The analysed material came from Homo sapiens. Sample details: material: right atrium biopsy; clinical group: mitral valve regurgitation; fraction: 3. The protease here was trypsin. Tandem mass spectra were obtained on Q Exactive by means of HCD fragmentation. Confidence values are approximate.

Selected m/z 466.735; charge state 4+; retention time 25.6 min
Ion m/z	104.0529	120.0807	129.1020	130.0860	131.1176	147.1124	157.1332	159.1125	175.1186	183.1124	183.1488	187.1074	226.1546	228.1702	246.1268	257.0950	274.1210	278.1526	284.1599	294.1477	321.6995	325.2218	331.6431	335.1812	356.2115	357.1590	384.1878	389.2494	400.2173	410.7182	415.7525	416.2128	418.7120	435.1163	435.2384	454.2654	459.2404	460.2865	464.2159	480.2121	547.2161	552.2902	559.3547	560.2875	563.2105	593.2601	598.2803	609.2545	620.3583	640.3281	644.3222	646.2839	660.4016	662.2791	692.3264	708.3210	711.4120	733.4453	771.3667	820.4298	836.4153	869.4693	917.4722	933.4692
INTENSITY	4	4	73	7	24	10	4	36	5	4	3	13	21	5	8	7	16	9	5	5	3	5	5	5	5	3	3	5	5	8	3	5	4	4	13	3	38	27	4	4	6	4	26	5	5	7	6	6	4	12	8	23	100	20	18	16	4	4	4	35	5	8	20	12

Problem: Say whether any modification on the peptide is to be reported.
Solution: Yes; oxidation on M5.

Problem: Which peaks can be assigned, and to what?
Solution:
- y1, 147.1124
- y2, 278.1526
- y4, 464.2159
- y5, 593.2601
- y6, 692.3264
- y7++, 410.7182
- y8, 917.4722
- y8++, 459.2404
- y10++, 552.2902
- b2, 228.1702
- b4, 400.2173
- b6, 662.2791
- b6++, 331.6431
- y1-H2O, 129.1020
- y1-NH3, 130.0860
- b6-CH4SO, 598.2803
- internal SVP, 284.1599
- internal VPK, 325.2218
- internal GDM[+15.9949]D, 435.1163
- internal PKVE, 454.2654
- internal PKVEGE, 640.3281
- imm. M, 104.0529

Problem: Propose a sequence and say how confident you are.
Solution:
1) VKGDM[+15.9949]DVSVPKVEGEMK - 95%
Looks chimeric with: LC[+57.0215]TVATLR/2 at m/z 467.26, with y1 175.1186, b2 274.1210, y3 389.2494, y4 460.2865, y5 559.3547, y6 660.4016, y7 820.4298